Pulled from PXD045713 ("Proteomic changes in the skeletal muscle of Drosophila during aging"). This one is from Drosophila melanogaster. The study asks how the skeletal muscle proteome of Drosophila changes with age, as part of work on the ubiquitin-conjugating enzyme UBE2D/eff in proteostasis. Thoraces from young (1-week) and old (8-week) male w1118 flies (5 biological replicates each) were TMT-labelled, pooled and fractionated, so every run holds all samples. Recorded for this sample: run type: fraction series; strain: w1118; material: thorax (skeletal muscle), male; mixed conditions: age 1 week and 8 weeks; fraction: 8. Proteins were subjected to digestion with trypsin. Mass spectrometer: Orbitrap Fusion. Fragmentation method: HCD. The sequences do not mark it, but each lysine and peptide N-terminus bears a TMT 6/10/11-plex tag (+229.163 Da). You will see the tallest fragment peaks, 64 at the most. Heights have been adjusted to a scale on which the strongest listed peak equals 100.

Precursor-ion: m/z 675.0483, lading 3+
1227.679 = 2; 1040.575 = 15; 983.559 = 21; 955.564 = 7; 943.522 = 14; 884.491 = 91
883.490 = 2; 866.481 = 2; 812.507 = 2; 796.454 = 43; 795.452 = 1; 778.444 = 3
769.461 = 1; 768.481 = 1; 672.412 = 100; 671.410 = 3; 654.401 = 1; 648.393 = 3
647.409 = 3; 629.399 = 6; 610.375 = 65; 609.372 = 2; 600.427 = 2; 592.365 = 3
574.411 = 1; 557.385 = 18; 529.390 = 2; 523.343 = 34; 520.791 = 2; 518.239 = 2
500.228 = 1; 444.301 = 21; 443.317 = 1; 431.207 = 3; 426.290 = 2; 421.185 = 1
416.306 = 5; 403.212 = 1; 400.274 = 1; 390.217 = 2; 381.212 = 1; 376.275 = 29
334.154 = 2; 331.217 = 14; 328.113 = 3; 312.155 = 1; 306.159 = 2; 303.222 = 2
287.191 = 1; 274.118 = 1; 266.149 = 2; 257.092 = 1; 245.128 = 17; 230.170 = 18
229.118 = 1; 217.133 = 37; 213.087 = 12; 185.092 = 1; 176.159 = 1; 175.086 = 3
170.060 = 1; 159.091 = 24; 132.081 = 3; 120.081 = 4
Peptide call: TILDPDVPFWSFK - high
Theoretical neutral mass: 2022.1232 Da | Intensity explained: 93% | Bonds covered: 12 of 12 | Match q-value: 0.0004 | Neutral mass: 2022.123 Da | Order taken from the database: none
Annotation: 376.275 = y1, 523.343 = y2, 610.375 = y3, 796.454 = y4, 943.522 = y5, 1040.575 = y6, 520.791 = y6++, 331.217 = b1, 444.301 = b2, 557.385 = b3, 672.412 = b4, 769.461 = b5, 884.491 = b6, 983.559 = b7, 1227.679 = b9, 592.365 = y3-H2O, 778.444 = y4-H2O, 390.217 = y4-NH3++, 426.290 = b2-H2O, 654.401 = b4-H2O, 866.481 = b6-H2O, 303.222 = a1, 416.306 = a2, 529.390 = a3, 955.564 = a7, 185.092 = internal DP-CO, 213.087 = internal DP, 217.133 = internal PF-CO, 229.118 = internal LD, 245.128 = internal PF, 274.118 = internal WS, 306.159 = internal FW-CO, 312.155 = internal PDV, 328.113 = internal DPD, 334.154 = internal FW, 421.185 = internal FWS, 431.207 = internal PFW, 518.239 = internal PFWS, 120.081 = immonium F, 159.091 = immonium W, 230.170 = cleaved tag